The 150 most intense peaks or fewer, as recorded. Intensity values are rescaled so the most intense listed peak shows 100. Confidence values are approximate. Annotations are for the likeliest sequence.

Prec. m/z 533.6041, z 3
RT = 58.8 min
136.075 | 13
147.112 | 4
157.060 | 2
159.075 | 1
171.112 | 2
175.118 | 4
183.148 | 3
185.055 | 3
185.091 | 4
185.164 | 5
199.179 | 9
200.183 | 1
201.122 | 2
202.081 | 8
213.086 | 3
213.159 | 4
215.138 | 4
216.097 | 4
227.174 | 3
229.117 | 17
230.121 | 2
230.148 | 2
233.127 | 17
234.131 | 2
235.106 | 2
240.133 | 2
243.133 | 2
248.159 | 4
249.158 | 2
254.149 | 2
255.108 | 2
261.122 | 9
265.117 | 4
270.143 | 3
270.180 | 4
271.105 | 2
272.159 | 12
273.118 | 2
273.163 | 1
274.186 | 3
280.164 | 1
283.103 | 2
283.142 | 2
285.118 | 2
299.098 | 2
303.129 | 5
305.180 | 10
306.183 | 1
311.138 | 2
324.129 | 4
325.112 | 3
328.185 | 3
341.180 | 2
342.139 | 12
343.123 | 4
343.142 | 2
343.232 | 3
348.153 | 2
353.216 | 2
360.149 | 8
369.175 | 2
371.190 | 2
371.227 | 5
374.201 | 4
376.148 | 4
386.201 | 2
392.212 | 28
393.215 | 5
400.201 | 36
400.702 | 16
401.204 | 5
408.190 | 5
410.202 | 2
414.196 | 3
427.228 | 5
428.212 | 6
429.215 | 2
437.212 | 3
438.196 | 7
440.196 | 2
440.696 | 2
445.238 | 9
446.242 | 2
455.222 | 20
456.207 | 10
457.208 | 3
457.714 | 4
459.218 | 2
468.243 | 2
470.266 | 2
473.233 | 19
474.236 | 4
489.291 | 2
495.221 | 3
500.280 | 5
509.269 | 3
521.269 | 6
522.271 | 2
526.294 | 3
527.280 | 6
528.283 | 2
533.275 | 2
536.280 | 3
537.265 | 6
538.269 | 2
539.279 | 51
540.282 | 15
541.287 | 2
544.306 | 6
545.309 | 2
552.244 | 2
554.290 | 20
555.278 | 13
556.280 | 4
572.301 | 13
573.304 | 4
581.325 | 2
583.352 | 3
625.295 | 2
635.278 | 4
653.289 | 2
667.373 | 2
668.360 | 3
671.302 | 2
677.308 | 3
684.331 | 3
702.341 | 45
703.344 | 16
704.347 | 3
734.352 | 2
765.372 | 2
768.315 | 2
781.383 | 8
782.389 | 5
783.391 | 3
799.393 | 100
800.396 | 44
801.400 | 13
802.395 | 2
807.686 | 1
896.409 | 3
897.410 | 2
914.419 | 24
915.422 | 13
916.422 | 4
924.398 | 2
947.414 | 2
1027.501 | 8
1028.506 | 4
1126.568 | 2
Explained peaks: 799.39 = y7 | 539.28 = y5 | 702.34 = y6 | 800.40 = y7 13C | 400.20 = y7^2 | 392.21 = y4 | 914.42 = y8 | 455.22 = b5-18 | 554.29 = b6-18 | 473.23 = b5 | 229.12 = internal ID | 233.13 = internal PY-28 | 703.34 = y6 13C | 400.70 = y7^2 13C | 540.28 = y5 13C | 915.42 = y8 13C | 555.28 = b6-17 | 572.30 = b6 | 801.40 = y7 13C2 | 136.08 = imm(Y) | 272.16 = internal TGL | 342.14 = b4-18 | 305.18 = y3 | 456.21 = b5-17 | 261.12 = internal PY | 445.24 = a5 | 1027.50 = y9 | 202.08 = b2 | 781.38 = y7-18 | 360.15 = b4 | 544.31 = a6 | 521.27 = y5-18 | 393.22 = y4 13C | 408.19 = internal PYF | 782.39 = y7-18 13C | 185.16 = internal LV-28 | 371.23 = internal TGLV | 303.13 = b3 | 401.20 = y7^2 13C2 | 556.28 = b6-17 13C | 374.20 = y4-18 | 1028.51 = y9 13C | 376.15 = internal DPY | 474.24 = b5 13C | 343.12 = b4-17 | 270.18 = internal GLV | 185.09 = internal DP-28 | 573.30 = b6 13C | 147.11 = y1 | 248.16 = y2 | 216.10 = internal NT | 916.42 = y8 13C2 | 457.71 = y8^2 | 213.16 = internal LV | 185.06 = b2-17 | 684.33 = y6-18 | 704.35 = y6 13C2 | 328.19 = internal VID | 783.39 = y7-18 13C2 | 457.21 = b5-17 13C | 495.22 = internal PYFS | 668.36 = b7-17 | 896.41 = y8-18 | 270.14 = y5^2 | 213.09 = internal DP | 653.29 = internal PYFSGT | 386.20 = internal NTGL | 541.29 = y5 13C2 | 201.12 = internal ID-28 | 254.15 = internal TGL-18 | 273.12 = internal NTG | 285.12 = b3-18 | 235.11 = internal FS | 667.37 = b7-18 | 234.13 = internal PY-28 13C | 552.24 = internal PYFSG | 545.31 = a6 13C | 171.11 = internal GL | 283.14 = internal YF-28 | 343.14 = b4-18 13C | 255.11 = internal NTG-18 | 230.12 = internal ID 13C | 897.41 = y8-18 13C | 446.24 = a5 13C | 522.27 = y5-18 13C | 230.15 = y2-18 | 311.14 = internal YF | 1126.57 = y10 | 306.18 = y3 13C | 159.08 = internal TG | 273.16 = internal TGL 13C
Top hit: SNTGLVIDPYFSGTK [confident, 99%]
Modified residues: none
Monoisotopic mass: 1597.7988 Da
Intensity explained: 83%
Bonds covered: 13 of 14
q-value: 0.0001
Precursor neutral mass: 1597.790 Da

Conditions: Protein digestion was performed with trypsin. Instrument: Orbitrap Fusion Lumos; fragmentation: HCD.